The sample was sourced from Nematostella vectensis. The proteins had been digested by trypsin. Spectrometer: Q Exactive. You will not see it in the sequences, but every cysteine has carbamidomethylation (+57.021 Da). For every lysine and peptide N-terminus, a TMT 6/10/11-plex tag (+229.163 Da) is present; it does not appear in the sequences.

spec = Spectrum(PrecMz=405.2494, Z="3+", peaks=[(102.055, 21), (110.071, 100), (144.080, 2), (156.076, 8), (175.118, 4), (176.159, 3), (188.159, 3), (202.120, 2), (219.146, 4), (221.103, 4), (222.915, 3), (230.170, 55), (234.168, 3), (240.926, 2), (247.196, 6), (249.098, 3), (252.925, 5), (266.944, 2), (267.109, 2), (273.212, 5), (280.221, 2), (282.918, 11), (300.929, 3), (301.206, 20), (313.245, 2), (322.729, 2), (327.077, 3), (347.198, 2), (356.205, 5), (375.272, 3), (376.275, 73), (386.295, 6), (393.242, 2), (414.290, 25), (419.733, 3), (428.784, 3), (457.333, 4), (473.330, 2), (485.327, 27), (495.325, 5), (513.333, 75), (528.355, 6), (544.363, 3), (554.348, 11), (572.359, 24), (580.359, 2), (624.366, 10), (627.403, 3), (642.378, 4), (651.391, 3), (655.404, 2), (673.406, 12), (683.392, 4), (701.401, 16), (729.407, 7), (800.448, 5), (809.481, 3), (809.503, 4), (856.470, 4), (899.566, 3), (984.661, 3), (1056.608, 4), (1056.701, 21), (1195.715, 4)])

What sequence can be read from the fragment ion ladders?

For precursor m/z 405.2494 and charge 3+: neutral mass 1212.726 Da.

Stepping through the y ions from the C-terminus, beginning from water plus a proton (19.018):
y1 376.275: +357.257 = K(+229.16)
y2 513.333: +137.058 = H
y3 642.378: +129.045 = E
y4 729.407: +87.029 = S
y5 800.448: +71.041 = A
From the last y ion up to MH+: 413.29 = a gap (could be A + L/I, after taking off the terminal +229.16, in either order)

b series, read from the N-terminus, starting from a proton (1.007):
b1 301.206: +300.199 = A with the terminal +229.16
b2 414.290: +113.084 = L/I
b3 485.327: +71.037 = A
b4 572.359: +87.032 = S
b5 701.401: +129.042 = E
Step from the last b ion to MH+ less water: 494.32 = a gap (could be H + K(+229.16), in either order)

The assignment is AIASEHK, and calculation gives its mass as 1212.723 Da. The ladders do not distinguish L from I.

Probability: 99%
Peak labels: 102.06 -> imm. E; 110.07 -> imm. H; 230.17 -> cleaved tag; 249.10 -> internal EH-H2O; 267.11 -> internal EH; 273.21 -> a1; 301.21 -> b1; 356.21 -> y4-H2O++; 376.28 -> y1; 386.30 -> a2; 414.29 -> b2; 419.73 -> b6++; 457.33 -> a3; 485.33 -> b3; 495.33 -> y2-H2O; 513.33 -> y2; 544.36 -> a4; 554.35 -> b4-H2O; 572.36 -> b4; 624.37 -> y3-H2O; 642.38 -> y3; 673.41 -> a5; 683.39 -> b5-H2O; 701.40 -> b5; 729.41 -> y4; 800.45 -> y5